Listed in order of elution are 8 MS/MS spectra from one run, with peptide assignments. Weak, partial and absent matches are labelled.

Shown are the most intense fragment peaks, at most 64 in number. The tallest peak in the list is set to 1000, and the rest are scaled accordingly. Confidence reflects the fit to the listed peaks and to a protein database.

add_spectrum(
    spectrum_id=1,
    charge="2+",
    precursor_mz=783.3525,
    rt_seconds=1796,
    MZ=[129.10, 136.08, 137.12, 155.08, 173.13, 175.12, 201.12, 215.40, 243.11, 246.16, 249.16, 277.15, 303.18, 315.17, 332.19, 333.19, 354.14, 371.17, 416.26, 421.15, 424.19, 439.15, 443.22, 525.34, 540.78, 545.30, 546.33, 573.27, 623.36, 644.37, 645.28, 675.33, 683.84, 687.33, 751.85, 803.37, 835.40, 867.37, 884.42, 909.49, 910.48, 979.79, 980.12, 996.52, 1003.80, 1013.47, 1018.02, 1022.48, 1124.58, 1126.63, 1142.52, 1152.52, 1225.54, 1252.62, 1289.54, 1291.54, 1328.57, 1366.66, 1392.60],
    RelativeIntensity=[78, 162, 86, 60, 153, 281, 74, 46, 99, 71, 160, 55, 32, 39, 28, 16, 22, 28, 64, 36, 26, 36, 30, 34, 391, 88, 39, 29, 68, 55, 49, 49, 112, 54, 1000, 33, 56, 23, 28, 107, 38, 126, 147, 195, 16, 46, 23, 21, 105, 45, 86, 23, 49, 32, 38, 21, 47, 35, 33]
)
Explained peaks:
525.34  y4
884.42  y7 +DED
1013.47  y8 +E
1142.52  y9 +E
1289.54  y10 +M[+15.9949]
645.28  y10++
277.15  b2 +YL
424.19  b3 +M[+15.9949]
137.12  y1-H2O
249.16  a2
136.08  imm(Y)
ID: YLM[+15.9949]EEDEDAYK[+8.0142]K[+8.0142]
Confidence: low
Also possible: -

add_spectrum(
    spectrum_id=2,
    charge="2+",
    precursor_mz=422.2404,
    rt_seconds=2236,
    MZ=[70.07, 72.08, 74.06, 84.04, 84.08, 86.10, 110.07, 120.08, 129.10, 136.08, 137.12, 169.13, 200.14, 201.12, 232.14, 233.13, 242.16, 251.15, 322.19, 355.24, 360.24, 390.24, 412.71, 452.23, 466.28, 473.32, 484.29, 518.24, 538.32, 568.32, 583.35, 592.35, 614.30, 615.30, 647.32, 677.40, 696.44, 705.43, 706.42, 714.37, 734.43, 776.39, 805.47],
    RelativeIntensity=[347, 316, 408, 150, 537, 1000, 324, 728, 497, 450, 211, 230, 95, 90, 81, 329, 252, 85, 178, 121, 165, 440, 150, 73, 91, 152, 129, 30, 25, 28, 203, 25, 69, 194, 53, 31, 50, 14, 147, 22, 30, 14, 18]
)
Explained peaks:
242.16  y2 +SK[+8.0142]
355.24  y3 +L
484.29  y4 +E
583.35  y5 +V
696.44  y6 +L
137.12  y1-H2O
466.28  y4-H2O
538.32  b5-CH4SO
233.13  a2
390.24  parent-CH4SO++
72.08  imm(V)
84.04  imm(E-H2O)
86.10  imm(L/I)
ID: M[+15.9949]LVELSK[+8.0142]
Confidence: high
Also possible: -
Calculated monoisotopic mass: 842.4663 Da
Error: -0.1 ppm
Taxon: Mus musculus

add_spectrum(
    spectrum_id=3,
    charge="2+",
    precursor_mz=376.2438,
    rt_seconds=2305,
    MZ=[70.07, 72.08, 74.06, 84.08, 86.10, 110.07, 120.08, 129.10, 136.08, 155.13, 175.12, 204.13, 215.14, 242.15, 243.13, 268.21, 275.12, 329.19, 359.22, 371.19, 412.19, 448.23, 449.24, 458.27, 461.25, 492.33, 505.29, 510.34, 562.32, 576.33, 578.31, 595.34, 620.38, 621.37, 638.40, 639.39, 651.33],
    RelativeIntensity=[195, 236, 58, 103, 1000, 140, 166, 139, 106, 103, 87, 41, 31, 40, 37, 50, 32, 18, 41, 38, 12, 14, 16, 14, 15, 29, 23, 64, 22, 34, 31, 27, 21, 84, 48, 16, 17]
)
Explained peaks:
155.13  y1 +K[+8.0142]
268.21  y2 +L
510.34  y4 +EL
242.15  b3 +AGL
371.19  b4 +E
492.33  y4-H2O
215.14  internal LE-CO
243.13  internal LE
86.10  imm(L/I)
ID: AGLELLK[+8.0142]
Confidence: low
Also possible: -

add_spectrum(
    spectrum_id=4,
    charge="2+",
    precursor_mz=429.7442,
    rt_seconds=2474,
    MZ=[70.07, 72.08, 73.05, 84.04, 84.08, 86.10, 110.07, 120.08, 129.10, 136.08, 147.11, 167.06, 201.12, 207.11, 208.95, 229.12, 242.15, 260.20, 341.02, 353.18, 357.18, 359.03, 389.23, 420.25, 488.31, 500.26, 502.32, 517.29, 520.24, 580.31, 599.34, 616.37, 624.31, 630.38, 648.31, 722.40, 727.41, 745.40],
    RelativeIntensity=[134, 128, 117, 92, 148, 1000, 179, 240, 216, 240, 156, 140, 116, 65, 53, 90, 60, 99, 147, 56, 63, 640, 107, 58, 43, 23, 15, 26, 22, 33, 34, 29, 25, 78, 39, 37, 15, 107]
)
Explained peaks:
389.23  y3 +YAK[+8.0142]
517.29  y4 +Q
630.38  y5 +L
745.40  y6 +D
229.12  b2 +LD
500.26  y4-NH3
201.12  a2
357.18  internal DLQ
520.24  internal DLQY
84.04  imm(Q-NH3)
86.10  imm(L/I)
136.08  imm(Y)
ID: LDLQYAK[+8.0142]
Confidence: moderate
Also possible: -

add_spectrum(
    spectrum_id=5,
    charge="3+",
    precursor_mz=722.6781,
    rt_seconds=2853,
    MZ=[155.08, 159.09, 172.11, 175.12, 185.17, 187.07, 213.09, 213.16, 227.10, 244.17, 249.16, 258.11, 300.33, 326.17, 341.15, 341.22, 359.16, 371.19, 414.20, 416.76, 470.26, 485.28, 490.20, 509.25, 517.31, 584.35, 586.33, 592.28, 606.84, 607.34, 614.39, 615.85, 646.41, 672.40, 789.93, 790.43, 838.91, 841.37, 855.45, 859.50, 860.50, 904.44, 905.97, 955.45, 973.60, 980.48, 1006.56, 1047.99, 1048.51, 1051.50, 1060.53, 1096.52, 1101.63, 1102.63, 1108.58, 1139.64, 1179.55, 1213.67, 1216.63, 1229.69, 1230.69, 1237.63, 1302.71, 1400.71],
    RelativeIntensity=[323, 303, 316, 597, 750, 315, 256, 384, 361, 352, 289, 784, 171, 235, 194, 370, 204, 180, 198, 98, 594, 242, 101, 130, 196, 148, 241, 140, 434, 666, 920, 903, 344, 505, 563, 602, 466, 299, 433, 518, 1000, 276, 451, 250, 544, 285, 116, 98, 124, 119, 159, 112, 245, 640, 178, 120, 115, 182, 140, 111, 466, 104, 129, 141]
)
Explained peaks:
614.39  y5
980.48  y8 +ANT[+79.9663]
1108.58  y9 +K
1237.63  y10 +E
1400.71  y11 +Y
838.91  y13++ +YL
904.44  y14++ +M
1047.99  y17++ +GET
258.11  b3 +AGE
359.16  b4 +T
490.20  b5 +M
1139.64  y10-H3PO4
1302.71  y11-H3PO4
789.93  y13-H3PO4++
855.45  y14-H3PO4++
905.97  y15-H3PO4++
341.15  b4-H2O
509.25  internal TMYL
790.43  y13-H3PO4++ iso1
ID: AGETMYLYEKANT[+79.9663]PELKK
Confidence: high
Also possible: -
Calculated monoisotopic mass: 2165.0116 Da
Error: +0.4 ppm
Taxon: Mus musculus

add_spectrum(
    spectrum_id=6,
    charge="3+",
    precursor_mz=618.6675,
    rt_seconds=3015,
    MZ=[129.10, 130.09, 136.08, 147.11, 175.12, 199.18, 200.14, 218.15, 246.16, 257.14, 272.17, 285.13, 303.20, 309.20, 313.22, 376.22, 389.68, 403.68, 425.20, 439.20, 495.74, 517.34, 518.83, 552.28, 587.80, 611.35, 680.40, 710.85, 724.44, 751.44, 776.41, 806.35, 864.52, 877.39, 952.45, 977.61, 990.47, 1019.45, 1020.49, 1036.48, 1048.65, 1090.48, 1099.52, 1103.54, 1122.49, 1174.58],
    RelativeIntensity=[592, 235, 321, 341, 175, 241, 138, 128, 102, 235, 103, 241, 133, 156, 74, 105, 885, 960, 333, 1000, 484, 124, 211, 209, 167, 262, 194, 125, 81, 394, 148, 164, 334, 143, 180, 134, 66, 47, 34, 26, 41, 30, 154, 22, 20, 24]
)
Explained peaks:
147.11  y1 +K
303.20  y3 +GV
517.34  y5 +TL
680.40  y6 +Y
751.44  y7 +A
376.22  y7++
864.52  y8 +L
977.61  y9 +L
1048.65  y10 +A
806.35  b7
403.68  b7++
877.39  b8 +A
439.20  b8++
990.47  b9 +L
495.74  b9++
552.28  b10++ +L
587.80  b11++ +A
776.41  b14++ +YTL
129.10  y1-H2O
130.09  y1-NH3
710.85  b13-H2O++
136.08  imm(Y)
ID: N[-17.0265]GQTREHALLAYTLGVK
Confidence: low
Also possible: NGQ[-17.0265]TREHALLAYTLGVK, very low
Same sequence; the site is what is uncertain.

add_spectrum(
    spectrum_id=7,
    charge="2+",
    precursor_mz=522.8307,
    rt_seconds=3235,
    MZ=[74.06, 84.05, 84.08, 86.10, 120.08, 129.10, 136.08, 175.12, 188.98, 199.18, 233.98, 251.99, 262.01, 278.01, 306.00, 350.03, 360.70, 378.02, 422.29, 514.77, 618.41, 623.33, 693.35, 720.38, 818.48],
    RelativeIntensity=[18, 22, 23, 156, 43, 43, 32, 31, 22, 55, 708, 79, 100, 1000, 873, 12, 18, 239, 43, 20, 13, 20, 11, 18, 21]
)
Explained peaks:
422.29  y4
618.41  y6 +PV
818.48  y8 +AE
199.18  a2
84.05  imm(E-H2O)
86.10  imm(L/I)
ID: LLAEPVPGIK[+8.0142]
Confidence: low
Also possible: -

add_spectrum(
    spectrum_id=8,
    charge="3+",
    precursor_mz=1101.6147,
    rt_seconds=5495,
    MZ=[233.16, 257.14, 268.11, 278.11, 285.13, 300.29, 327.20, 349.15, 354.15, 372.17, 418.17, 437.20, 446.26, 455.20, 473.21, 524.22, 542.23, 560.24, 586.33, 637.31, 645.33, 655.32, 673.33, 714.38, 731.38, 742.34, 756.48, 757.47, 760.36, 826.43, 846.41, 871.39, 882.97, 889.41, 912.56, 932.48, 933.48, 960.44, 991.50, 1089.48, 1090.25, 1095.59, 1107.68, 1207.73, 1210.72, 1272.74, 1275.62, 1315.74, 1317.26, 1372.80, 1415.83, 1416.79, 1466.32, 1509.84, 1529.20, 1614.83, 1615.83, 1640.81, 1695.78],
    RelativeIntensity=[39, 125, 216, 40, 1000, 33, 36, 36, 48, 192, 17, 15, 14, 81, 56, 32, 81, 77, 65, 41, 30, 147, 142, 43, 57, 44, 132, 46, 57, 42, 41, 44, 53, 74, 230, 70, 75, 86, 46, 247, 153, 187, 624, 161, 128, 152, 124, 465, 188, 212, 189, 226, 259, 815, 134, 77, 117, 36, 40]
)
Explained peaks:
756.48  y7
912.56  y9 +GV
1210.72  y12 +GQL
1107.68  y22++
1207.73  y24++ +AE
1315.74  y26++ +SE
1415.83  y28++ +SI
1466.32  y29++ +T
1509.84  y30++ +S
285.13  b2 +FH
372.17  b3 +S
473.21  b4 +T
560.24  b5 +S
673.33  b6 +I
760.36  b7 +S
889.41  b8 +E
960.44  b9 +A
1089.48  b10 +E
826.43  b15++
882.97  b16++ +I
933.48  b17++ +T
354.15  b3-H2O
455.20  b4-H2O
542.23  b5-H2O
655.32  b6-H2O
742.34  b7-H2O
871.39  b8-H2O
257.14  a2
1095.59  parent-H2O+++
327.20  internal LGVG
ID: FHSTSISEAEPPRVLITGGLGQLGVGLANLLR
Confidence: high
Also possible: -
Calculated monoisotopic mass: 3301.8147 Da
Error: +2.3 ppm
Taxon: Mus musculus

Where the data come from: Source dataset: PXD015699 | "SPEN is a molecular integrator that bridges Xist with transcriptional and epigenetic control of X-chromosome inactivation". The sample comes from Mus musculus. Sample conditions: material: nuclear extract; extract: GFP-trap immunoprecipitate. The sample was digested using trypsin. The instrument was Q Exactive HF-X, and the fragmentation method was HCD.